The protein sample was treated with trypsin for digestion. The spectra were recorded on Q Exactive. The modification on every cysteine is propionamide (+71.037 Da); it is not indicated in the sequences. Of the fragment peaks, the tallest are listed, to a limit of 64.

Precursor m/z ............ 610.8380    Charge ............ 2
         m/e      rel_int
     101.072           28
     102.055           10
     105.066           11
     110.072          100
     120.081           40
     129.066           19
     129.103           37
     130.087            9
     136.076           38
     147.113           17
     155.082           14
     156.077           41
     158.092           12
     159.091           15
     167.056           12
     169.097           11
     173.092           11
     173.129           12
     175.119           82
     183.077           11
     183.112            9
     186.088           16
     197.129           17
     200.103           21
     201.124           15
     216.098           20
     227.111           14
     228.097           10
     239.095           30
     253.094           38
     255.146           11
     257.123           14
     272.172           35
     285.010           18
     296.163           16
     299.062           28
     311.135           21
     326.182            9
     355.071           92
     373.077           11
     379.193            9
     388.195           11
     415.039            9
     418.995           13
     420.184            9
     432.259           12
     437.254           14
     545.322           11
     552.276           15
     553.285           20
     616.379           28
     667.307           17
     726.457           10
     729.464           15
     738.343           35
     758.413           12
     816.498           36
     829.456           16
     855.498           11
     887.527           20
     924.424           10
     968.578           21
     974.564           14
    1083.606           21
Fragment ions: 110.072 = Imm-H, 175.119 = y1, 253.094 = b2, 272.172 = y2, 968.578 = y8, 1083.606 = y9, 158.092 = y1-NH3, 255.146 = y2-NH3, 855.498 = y7, 102.055 = Imm-E, 726.457 = y6
Interpretation: HDIEVLIEPR
How sure: 0.99
Alternative assignments: none in contention
Error: +4.4 ppm | Matched intensity: 26% | Precursor neutral mass: 1219.661 Da